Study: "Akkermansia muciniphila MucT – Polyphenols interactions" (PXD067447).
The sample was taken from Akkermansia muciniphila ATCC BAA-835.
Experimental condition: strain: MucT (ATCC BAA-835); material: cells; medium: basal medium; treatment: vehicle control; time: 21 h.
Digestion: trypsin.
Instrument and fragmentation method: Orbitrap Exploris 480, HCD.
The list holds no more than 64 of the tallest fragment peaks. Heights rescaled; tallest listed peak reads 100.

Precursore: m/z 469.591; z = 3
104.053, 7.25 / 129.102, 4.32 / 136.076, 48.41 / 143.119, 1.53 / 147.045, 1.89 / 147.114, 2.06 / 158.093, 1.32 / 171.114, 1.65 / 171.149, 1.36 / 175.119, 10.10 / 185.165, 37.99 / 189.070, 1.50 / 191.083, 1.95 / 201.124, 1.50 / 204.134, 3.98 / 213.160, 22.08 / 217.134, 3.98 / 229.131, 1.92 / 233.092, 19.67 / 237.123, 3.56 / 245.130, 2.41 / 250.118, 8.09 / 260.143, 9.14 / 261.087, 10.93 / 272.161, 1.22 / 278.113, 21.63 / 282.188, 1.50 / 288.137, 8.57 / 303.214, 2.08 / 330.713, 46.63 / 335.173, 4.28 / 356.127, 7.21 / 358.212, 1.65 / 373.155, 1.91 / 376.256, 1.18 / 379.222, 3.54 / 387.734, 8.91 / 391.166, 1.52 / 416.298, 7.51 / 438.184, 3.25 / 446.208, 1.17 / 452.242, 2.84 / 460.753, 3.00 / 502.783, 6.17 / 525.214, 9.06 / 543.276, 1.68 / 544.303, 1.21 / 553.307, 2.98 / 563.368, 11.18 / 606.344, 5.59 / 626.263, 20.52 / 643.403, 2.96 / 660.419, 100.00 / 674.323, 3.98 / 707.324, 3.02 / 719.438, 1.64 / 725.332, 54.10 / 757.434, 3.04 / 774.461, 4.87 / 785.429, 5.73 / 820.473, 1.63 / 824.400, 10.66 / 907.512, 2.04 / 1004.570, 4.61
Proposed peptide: MGLTPSTITETKK
Confidence: fairly confident
PTMs: none; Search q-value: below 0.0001; Source protein: beta-N-acetylhexosaminidase (Amuc_2019, B2UP58); Location: 363-375; Taxon: Akkermansia muciniphila; Measured neutral mass: 1405.751 Da
Annotated peaks:
* 104.053 = M immonium
* 502.783 = y9(2+)
* 606.344 = y5
* 1004.570 = y9
* 129.102 = y1-H2O
* 553.307 = y10(2+)
* 147.114 = y1
* 907.512 = y8
* 719.438 = y6
* 820.473 = y7
* 189.070 = b2
* 544.303 = y10-H2O(2+)
* 376.256 = y3
Likely co-fragmented peptide: IVVTSCMGK/2 at m/z 469.25, with y2 204.134, b2 213.160, y3 335.173, y4 438.184, y5 525.214, y6 626.263, y7 725.332, y8 824.400